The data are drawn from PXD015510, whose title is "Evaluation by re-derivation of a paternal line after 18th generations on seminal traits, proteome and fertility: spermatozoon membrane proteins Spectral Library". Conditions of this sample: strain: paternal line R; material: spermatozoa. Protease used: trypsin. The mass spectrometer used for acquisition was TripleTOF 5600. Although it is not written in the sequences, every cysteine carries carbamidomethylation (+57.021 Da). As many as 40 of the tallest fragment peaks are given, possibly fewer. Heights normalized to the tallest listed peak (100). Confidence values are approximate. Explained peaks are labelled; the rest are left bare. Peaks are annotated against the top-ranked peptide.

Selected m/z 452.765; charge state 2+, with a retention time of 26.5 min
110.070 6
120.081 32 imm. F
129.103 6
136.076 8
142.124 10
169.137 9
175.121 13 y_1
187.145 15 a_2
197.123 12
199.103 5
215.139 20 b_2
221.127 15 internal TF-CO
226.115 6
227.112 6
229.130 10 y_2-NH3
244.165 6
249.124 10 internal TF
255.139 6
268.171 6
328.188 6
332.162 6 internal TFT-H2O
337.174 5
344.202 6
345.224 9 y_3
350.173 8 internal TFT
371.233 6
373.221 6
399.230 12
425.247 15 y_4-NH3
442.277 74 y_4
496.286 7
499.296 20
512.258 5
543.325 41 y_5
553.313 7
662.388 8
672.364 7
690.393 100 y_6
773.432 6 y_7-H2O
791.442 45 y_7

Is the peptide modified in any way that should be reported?
No, nothing to report.

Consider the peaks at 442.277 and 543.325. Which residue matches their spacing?
The observed gap, 101.048, agrees with the residue mass of threonine (T), 101.048.

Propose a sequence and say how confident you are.
LTFTPVAR (confidence 99%)

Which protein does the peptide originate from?
Prominin 2 (PROM2, G1SMB9), residues 39 to 46.

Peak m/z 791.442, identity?
It is y_7 at m/z 791.442: the last 7 residues (TFTPVAR), charge 1+.

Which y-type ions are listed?
y1, y3, y4, y5, y6 and y7.

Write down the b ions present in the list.
b2.